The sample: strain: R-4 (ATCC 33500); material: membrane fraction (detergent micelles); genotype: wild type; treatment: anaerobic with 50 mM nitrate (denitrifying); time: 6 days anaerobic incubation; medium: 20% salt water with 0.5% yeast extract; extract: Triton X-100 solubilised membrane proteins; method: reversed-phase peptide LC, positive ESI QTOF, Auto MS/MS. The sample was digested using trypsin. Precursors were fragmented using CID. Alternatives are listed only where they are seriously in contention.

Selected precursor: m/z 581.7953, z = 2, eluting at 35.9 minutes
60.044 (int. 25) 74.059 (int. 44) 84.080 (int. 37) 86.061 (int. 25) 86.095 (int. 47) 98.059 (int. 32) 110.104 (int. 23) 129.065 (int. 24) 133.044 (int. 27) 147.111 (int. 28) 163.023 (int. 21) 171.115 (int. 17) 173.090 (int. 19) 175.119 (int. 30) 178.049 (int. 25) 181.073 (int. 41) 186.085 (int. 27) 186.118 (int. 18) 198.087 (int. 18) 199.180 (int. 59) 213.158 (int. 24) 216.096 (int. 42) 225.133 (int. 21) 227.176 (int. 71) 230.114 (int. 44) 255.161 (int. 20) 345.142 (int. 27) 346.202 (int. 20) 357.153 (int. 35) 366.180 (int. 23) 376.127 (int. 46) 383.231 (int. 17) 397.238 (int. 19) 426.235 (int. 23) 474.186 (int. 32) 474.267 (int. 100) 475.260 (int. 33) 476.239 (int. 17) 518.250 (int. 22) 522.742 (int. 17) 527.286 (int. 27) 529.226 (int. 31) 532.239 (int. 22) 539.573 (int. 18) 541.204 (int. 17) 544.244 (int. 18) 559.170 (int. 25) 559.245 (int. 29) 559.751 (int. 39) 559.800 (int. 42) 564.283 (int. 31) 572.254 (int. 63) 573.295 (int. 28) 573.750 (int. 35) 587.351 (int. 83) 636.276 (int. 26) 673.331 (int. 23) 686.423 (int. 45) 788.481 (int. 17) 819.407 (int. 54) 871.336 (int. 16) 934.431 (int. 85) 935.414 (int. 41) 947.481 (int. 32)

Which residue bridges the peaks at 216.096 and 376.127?
The residue matching the gap of 160.031 is cysteine (C) with carbamidomethylation, residue mass 160.031.

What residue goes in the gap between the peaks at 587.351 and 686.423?
The separation is 99.072, consistent with valine (V) at residue mass 99.068.

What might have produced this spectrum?
TNC(+57.02)TVIAVER (secure)

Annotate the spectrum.
175.119 y1, 474.267 y4, 587.351 y5, 686.423 y6, 216.096 b2, 376.127 b3, 198.087 b2-H2O, 74.059 a1, 86.095 imm L/I, 133.044 imm C(cam)

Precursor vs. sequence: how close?
The mass error is -4.4 ppm, as the calculated m/z is 581.7979.

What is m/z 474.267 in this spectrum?
Ion y4 is the peak at m/z 474.267: the last 4 residues (AVER), charge 1+.

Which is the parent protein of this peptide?
Kef-type potassium channel protein (kchA, I3R3Q5), residues 506 to 515.